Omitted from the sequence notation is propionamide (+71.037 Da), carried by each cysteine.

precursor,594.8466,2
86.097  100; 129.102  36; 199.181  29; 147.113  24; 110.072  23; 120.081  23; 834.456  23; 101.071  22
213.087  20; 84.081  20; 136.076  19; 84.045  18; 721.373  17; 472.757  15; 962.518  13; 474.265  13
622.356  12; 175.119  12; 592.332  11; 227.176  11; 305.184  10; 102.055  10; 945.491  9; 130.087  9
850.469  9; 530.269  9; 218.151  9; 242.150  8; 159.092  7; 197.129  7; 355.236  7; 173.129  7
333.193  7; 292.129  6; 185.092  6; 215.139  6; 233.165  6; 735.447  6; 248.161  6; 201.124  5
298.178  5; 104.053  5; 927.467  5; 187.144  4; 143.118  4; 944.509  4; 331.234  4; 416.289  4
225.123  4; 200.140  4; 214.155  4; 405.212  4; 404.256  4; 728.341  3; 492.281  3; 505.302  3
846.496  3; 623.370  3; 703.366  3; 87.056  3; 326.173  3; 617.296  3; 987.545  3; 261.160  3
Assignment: LLQLESTVSAK [0.99]
PTMs: none
Error: +2.1 ppm
Share of listed intensity explained: 61%
Bonds covered: 9 of 10
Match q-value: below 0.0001
Measured neutral mass: 1187.679 Da
Residues the ladder does not order: none
Fragment matches: 84.045 E-18 immonium, 84.081 K-17 immonium, 86.097 L/I immonium, 101.071 Q immonium, 102.055 E immonium, 129.102 y1-18, 130.087 y1-17, 147.113 y1, 199.181 a2, 200.140 y2-18, 201.124 y2-17, 214.155 LQ-28 internal, 218.151 y2, 227.176 b2, 242.150 LQ internal, 305.184 y3, 355.236 b3, 404.256 y4, 472.757 y9-18^2+, 505.302 y5, 592.332 y6, 703.366 y7-18, 721.373 y7, 834.456 y8, 944.509 y9-18, 945.491 y9-17, 962.518 y9

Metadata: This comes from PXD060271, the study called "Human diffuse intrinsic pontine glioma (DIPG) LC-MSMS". Species: Homo sapiens. The peptides come from proteins digested with trypsin. Run on Q Exactive HF, fragmented with HCD.